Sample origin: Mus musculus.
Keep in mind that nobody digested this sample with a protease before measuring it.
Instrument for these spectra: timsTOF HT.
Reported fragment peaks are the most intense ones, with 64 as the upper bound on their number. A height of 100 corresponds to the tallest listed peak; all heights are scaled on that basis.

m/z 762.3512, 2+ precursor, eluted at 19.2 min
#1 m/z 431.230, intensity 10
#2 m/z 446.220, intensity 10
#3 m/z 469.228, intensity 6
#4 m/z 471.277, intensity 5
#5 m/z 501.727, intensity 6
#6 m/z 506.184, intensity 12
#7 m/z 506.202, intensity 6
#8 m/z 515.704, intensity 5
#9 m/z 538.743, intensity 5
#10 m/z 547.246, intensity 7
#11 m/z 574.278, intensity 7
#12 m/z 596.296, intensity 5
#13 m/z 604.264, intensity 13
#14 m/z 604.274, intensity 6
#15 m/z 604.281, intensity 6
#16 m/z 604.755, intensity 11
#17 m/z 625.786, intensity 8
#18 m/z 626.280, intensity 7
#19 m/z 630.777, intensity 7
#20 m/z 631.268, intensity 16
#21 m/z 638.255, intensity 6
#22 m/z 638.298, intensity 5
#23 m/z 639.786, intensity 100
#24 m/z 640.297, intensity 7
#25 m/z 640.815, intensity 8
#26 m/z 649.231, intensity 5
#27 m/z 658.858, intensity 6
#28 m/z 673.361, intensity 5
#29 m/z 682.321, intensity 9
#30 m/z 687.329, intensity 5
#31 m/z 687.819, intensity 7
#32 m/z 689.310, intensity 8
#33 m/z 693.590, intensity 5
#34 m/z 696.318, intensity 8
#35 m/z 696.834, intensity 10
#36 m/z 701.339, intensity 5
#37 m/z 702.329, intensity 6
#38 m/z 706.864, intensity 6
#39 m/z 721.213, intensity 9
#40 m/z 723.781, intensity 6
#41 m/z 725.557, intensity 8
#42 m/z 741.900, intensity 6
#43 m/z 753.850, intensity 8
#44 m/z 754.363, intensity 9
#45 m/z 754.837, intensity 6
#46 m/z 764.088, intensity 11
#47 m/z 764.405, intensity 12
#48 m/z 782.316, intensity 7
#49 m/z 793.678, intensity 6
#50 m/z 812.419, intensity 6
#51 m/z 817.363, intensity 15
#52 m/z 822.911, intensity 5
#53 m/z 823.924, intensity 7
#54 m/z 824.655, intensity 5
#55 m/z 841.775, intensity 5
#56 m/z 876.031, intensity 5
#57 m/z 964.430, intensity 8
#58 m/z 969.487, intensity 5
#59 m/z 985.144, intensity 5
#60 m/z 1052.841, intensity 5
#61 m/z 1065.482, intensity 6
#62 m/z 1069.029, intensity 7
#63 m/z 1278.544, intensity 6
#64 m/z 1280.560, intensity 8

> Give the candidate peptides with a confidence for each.
MRASQQDFENALN (confidence 99%)

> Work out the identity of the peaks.
ion	m/z
y4	431.230
b4	446.220
b9^2	547.246
b5	574.278
b10^2	604.264
b11-18^2	630.777
b11-17^2	631.268
b11^2	639.786
b12-18^2	687.329
b12-17^2	687.819
b12^2	696.318
y12^2	696.834
b6	702.329
precursor-17^2	753.850
b7	817.363
b8	964.430
b11	1278.544

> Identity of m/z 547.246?
That's b9^2 at m/z 547.246, in other words the first 9 residues (MRASQQDFE), charge 2+.

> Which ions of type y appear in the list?
y4 and y12.

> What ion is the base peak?
The peak at m/z 639.786 belongs to b11^2, i.e. the first 11 residues (MRASQQDFENA), charge 2+.